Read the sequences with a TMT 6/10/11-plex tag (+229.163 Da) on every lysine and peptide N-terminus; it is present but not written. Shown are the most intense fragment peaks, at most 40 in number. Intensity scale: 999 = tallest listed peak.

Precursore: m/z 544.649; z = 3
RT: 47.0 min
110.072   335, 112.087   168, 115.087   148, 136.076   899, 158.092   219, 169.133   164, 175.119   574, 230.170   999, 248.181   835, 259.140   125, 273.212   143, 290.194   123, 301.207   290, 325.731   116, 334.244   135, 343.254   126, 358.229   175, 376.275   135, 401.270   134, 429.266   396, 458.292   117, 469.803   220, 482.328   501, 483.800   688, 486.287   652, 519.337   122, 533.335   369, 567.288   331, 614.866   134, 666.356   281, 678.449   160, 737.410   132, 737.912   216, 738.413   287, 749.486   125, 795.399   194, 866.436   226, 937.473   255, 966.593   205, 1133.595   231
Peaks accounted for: 175.119 = y1+, 567.288 = y4+, 666.356 = y5+, 795.399 = y6+, 866.436 = y7+, 937.473 = y8+, 1133.595 = y10+, 343.254 = b1+, 966.593 = b7+, 483.800 = b7++, 533.335 = b8++, 614.866 = b9++, 158.092 = y1-NH3+, 259.140 = y2-NH3+, 482.328 = b2-NH3+, 290.194 = b3-NH3++, 678.449 = b4-NH3+, 749.486 = b5-NH3+, 112.087 = Imm-R-NH3, 136.076 = Imm-Y, 230.170 = tag ion
ID: LRPVAAEVYQTR
Conf.: 99%
Modified residues: only the fixed ones | Theoretical neutral mass: 1630.9358 Da | Matched intensity: 59% | Backbone bonds with an ion: 9 of 11 | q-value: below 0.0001 | From protein: Lactotransferrin (LTF, O77811) | Position in protein: 80-91 | Taxon: Equus caballus | Neutral mass: 1630.925 Da

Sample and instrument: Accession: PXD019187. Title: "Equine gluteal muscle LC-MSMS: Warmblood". Sample from Equus caballus. Conditions of this sample: strain: Warmblood; material: gluteus medius muscle; mixed groups: myofibrillar myopathy and control horses in one TMT10 set; extract: RIPA buffer protein extract, tryptic peptides. Proteins were digested with trypsin. Spectra were acquired on Q Exactive HF.